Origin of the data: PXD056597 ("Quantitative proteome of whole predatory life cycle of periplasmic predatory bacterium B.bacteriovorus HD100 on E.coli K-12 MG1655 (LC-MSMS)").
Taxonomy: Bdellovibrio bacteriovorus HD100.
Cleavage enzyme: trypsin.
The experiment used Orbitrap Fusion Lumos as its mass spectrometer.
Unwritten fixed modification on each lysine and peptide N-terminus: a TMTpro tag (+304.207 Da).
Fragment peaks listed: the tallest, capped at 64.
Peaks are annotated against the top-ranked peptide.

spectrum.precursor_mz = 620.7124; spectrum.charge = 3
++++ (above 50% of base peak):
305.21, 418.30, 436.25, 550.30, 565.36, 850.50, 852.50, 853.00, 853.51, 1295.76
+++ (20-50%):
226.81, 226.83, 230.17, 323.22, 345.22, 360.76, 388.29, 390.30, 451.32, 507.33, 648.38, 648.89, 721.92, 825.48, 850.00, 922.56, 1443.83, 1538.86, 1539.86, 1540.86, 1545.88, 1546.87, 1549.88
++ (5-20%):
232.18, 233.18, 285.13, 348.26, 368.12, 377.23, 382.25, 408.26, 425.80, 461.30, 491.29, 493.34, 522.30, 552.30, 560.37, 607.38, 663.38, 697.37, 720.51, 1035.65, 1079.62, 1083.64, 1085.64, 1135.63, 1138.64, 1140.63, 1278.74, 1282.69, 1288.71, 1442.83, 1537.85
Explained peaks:
m/z 305.21: whole tag
m/z 360.76: y3²⁺
m/z 390.30: a1
m/z 418.30: b1
m/z 565.36: b2
m/z 648.38: y8²⁺
m/z 648.89: y8²⁺+i
m/z 720.51: y3
m/z 721.92: y9²⁺
m/z 825.48: b4
m/z 922.56: y5
m/z 1035.65: y6
m/z 1140.63: b7
m/z 1278.74: y8-NH3
m/z 1295.76: y8
m/z 1442.83: y9
m/z 1443.83: y9+i
Peptide candidates:
1. IFPYISDLKR (almost certain)
Modified residues: only the fixed ones
Elemental formula: C76[13C]14H144N16[15N]4O21
Calculated mass: 1859.1166 Da
Precursor error: -0.7 ppm
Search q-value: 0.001
Precursor neutral mass: 1859.115 Da
Residues the ladder does not order: P3-Y4, S6-D7, L8-R10